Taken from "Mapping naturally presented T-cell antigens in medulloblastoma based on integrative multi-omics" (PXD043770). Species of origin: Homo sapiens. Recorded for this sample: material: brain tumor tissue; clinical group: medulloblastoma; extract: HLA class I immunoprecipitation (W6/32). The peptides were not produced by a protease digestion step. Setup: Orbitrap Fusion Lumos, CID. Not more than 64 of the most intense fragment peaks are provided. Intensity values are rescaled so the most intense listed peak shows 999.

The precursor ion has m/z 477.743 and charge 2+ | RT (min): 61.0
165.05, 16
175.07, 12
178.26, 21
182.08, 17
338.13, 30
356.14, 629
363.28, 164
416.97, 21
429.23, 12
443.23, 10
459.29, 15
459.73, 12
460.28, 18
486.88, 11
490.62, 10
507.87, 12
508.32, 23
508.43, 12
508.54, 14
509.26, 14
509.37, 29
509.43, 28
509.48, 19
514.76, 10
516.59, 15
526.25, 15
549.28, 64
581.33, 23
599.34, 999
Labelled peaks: y1 +Y at 182.08, y3 +SS at 356.14, y5 +GI at 526.25, b4 at 429.23, b6 +GI at 599.34, y3-H2O at 338.13, b6-H2O at 581.33, int SS at 175.07
Potential peptides:
1) LSDLGISSY (90%)
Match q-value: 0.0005
Precursor neutral mass: 953.471 Da
Residues whose order the peaks leave open: L1-L4, G5-I6